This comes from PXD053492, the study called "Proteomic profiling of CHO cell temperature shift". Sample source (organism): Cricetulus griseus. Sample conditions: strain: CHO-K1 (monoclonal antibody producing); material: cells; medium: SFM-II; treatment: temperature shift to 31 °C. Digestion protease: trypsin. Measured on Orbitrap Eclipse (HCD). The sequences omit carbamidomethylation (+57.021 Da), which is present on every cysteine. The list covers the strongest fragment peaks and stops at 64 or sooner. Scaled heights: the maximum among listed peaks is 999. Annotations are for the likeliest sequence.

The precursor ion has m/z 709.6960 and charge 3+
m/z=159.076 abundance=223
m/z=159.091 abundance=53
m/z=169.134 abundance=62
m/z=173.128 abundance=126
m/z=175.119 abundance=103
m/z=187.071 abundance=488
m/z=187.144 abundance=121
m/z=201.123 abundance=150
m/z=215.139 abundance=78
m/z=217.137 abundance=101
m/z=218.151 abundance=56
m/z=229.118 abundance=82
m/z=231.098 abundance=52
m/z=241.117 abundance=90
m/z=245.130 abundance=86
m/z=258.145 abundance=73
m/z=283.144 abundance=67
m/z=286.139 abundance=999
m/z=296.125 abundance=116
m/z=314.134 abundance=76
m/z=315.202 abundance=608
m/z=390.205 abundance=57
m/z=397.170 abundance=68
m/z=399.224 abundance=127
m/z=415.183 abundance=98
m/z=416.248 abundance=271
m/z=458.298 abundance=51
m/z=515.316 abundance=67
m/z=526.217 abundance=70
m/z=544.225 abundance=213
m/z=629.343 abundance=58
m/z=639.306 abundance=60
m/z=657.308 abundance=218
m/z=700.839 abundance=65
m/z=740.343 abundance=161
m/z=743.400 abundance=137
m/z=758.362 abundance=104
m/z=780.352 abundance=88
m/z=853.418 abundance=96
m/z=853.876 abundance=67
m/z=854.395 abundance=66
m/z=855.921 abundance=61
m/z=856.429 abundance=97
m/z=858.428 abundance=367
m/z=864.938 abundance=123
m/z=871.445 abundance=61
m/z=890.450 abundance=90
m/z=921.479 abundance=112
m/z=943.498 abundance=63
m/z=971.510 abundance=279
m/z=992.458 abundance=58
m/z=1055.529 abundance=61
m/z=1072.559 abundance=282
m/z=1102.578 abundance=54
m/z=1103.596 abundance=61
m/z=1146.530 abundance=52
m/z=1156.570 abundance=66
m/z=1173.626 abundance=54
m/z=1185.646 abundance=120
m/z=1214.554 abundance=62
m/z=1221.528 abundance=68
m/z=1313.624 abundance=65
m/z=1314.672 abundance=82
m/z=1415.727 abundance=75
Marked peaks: 218.15 = y2, 315.20 = y3, 416.25 = y4, 515.32 = y5, 743.40 = y7, 858.43 = y8, 971.51 = y9, 1072.56 = y10, 1185.65 = y11, 1314.67 = y12, 1415.73 = y13, 864.94 = y16(2+), 921.48 = y17(2+), 187.07 = b2, 286.14 = b3, 399.22 = b4, 1055.53 = b10, 1156.57 = b11, 201.12 = y2-NH3, 855.92 = y16-H2O(2+), 856.43 = y16-NH3(2+), 159.08 = a2, 258.15 = a3, 187.14 = LT-CO internal, 215.14 = LT internal, 229.12 = LD internal, 231.10 = ET internal, 296.13 = PSE-H2O internal, 314.13 = PSE internal, 415.18 = PSET internal, 544.23 = PSETE internal, 657.31 = PSETEL internal
Call: DAVLPSETELTLDNNVTPAK
Match probability: 99%
Runners-up: -
Theoretical neutral mass: 2126.0743 Da | Matched intensity: 71% | Bonds covered: 14 of 19 | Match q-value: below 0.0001 | Precursor neutral mass: 2126.066 Da | Residues the ladder does not order: D1-A2, P5-E7, A19-K20